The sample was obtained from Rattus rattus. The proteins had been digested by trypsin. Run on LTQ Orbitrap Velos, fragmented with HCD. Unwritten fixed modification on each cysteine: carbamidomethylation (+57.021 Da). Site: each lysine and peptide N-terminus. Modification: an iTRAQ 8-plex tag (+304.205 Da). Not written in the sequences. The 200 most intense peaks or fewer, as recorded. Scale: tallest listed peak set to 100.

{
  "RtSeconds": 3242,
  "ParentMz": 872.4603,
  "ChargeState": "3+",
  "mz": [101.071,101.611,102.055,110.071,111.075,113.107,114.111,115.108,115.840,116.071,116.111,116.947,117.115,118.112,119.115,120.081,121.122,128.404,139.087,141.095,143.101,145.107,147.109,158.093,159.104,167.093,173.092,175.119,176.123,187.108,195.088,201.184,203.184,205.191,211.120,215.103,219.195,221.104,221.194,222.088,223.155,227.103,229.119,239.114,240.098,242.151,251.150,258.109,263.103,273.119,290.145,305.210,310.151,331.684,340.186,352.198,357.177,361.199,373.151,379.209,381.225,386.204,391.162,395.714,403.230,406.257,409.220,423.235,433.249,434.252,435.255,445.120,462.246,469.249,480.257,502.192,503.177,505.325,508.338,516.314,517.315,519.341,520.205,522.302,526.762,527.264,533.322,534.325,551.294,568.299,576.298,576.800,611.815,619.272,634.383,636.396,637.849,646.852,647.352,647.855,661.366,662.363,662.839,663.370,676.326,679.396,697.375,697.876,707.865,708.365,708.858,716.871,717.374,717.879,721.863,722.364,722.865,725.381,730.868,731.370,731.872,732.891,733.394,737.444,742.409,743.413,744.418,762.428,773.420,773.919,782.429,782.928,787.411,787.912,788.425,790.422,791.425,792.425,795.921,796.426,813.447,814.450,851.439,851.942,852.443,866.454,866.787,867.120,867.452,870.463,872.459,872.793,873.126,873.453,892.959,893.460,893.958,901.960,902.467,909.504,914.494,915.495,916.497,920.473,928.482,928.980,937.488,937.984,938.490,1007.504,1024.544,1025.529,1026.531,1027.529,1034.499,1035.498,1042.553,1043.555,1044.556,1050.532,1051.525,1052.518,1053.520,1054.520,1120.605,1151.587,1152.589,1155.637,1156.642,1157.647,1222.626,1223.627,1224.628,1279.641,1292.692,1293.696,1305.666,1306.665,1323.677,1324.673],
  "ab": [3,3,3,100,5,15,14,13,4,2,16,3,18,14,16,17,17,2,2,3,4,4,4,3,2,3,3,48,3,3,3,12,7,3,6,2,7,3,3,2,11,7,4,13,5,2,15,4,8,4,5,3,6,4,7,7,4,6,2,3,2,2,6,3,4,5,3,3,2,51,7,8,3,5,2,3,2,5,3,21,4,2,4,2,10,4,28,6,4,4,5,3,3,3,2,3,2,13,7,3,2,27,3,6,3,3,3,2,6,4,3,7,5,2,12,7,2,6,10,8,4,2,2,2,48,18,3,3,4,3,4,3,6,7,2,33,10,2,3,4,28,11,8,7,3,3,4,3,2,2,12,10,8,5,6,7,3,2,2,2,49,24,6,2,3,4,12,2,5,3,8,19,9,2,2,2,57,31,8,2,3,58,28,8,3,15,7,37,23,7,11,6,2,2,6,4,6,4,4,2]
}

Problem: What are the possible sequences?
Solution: EVEQFDVATHLQTAPELLDR
Confidence in the match: 0.99

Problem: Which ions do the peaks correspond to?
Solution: 110.07 is immonium H, 1052.52 is b6, 1042.55 is y9, 434.25 is b1, 914.49 is y8, 175.12 is y1, 742.41 is y6, 1155.64 is y10, 790.42 is b4, 1043.56 is y9 isotope, 533.32 is b2, 813.45 is y7, 1053.52 is b6 isotope, 662.36 is b3, 915.50 is y8 isotope, 1156.64 is y10 isotope, 516.31 is y4, 1025.53 is y9-17, 117.12 is reporter, 743.41 is y6 isotope, 121.12 is reporter, 116.11 is reporter, 119.12 is reporter, 251.15 is HL internal, 1151.59 is b7, 113.11 is reporter, 118.11 is reporter, 114.11 is reporter, 646.85 is y11(2+), 239.11 is TH internal, 115.11 is reporter, 872.46 is precursor(3+), 937.49 is b5, 721.86 is b10-18(2+), 814.45 is y7 isotope, 223.16 is HL-28 internal, 1222.63 is b8, 730.87 is b10(2+), 791.43 is b4 isotope, 872.79 is precursor(3+) isotope, 1026.53 is y9-17 isotope, 1024.54 is y9-18, 731.37 is b10(2+) isotope, 851.44 is b12(2+), 873.13 is precursor(3+) 2nd isotope, 1054.52 is b6 2nd isotope, 263.10 is FD internal, 1044.56 is y9 2nd isotope, 722.36 is b10-18(2+) isotope, 1152.59 is b7 isotope, 1157.65 is y10 2nd isotope, 647.35 is y11(2+) isotope, 340.19 is PEL internal, 851.94 is b12(2+) isotope, 352.20 is THL internal, 435.26 is b1 isotope, 893.46 is b13-18(2+) isotope, 787.91 is b11(2+) isotope, 227.10 is PE internal, 892.96 is b13-18(2+), 787.41 is b11(2+), 211.12 is TH-28 internal, 534.33 is b2 isotope, 663.37 is b3 isotope, 1305.67 is b9-18, 1223.63 is b8 isotope, 391.16 is QFD internal, 725.38 is y6-17, 310.15 is ATH internal, 916.50 is y8 2nd isotope, 1292.69 is y11, 406.26 is a1, 938.49 is b5 isotope, 111.08 is immonium H isotope, 505.33 is a2, 873.45 is precursor(3+) 3rd isotope, 290.15 is y2, 240.10 is EQ-18 internal, 1306.67 is b9-18 isotope, 403.23 is y3, 517.32 is y4 isotope, 1323.68 is b9, 273.12 is y2-17, 568.30 is PELLD internal, 866.79 is precursor-18(3+) isotope, 782.43 is y14(2+), 1293.70 is y11 isotope, 928.98 is b14-18(2+) isotope, 258.11 is EQ internal, 520.21 is EQFD internal, 731.87 is b10(2+) 2nd isotope, 796.43 is y7-17, 229.12 is VE internal, 357.18 is VEQ internal, 697.38 is y12(2+), 305.21 is tag ion, 893.96 is b13-18(2+) 2nd isotope, 158.09 is y1-17, 176.12 is y1 isotope, 647.86 is y11(2+) 2nd isotope, 744.42 is y6 2nd isotope, 379.21 is HLQ internal, 928.48 is b14-18(2+), 782.93 is y14(2+) isotope, 867.12 is precursor-18(3+) 2nd isotope, 762.43 is a4, 866.45 is precursor-18(3+), 102.06 is immonium E, 187.11 is DV-28 internal, 423.24 is ATHL internal, 101.07 is immonium Q, 173.09 is AT internal, 221.10 is TH-18 internal, 852.44 is b12(2+) 2nd isotope, 409.22 is VATH internal, 901.96 is b13(2+), 792.43 is b4 2nd isotope, 1027.53 is y9-17 2nd isotope, 867.45 is precursor-18(3+) 3rd isotope, 788.43 is b11(2+) 2nd isotope, 909.50 is a5, 480.26 is THLQ internal, 732.89 is y13(2+), 1324.67 is b9 isotope, 902.47 is b13(2+) isotope, 1224.63 is b8 2nd isotope, 722.87 is b10-18(2+) 2nd isotope, 386.20 is y3-17, 215.10 is DV internal, 920.47 is b5-17, 242.15 is LQ internal, 637.85 is y11-18(2+), 1050.53 is b16(2+), 733.39 is y13(2+) isotope, 697.88 is y12(2+) isotope

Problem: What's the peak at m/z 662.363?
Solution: m/z 662.363 corresponds to b3, i.e. the first 3 residues (EVE), charge 1+.